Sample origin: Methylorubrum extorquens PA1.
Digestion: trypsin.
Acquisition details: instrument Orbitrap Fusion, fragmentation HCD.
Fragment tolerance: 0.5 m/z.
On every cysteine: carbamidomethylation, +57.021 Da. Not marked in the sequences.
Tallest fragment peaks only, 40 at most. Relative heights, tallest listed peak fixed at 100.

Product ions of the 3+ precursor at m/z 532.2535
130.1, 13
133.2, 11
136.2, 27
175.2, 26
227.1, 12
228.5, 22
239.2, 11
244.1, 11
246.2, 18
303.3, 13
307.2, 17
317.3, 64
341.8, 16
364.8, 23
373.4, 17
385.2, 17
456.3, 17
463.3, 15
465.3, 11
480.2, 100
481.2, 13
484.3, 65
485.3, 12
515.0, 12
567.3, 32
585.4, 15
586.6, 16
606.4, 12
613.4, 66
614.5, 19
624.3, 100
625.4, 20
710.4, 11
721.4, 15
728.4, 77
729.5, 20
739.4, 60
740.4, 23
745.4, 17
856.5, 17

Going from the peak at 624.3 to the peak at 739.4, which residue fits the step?
For a gap of 115.1, the match is aspartate (D), with residue mass 115.0.

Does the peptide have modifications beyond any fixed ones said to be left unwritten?
None.

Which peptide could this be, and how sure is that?
VREVEDQDGSYAAR, probability 99%

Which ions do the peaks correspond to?
imm(Y) 136.2
y1 175.2
b2-NH3 239.2
y2 246.2
b5++ 307.2
y3 317.3
b6++ 364.8
b3 385.2
a4 456.3
y4-NH3 463.3
y4 480.2
y4 isotope 481.2
b4 484.3
b4 isotope 485.3
b9++ 515.0
y5 567.3
a5 585.4
b5 613.4
b5 isotope 614.5
y6 624.3
y6 isotope 625.4
b6-H2O 710.4
b6 728.4
b6 isotope 729.5
y7 739.4
y7 isotope 740.4
b7 856.5

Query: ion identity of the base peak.
The peak at m/z 480.2 belongs to y4, i.e. the last 4 residues (YAAR), charge 1+.

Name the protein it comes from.
RNA polymerase sigma factor (ecfG, A0A1S1P3C6), residues 141 to 154.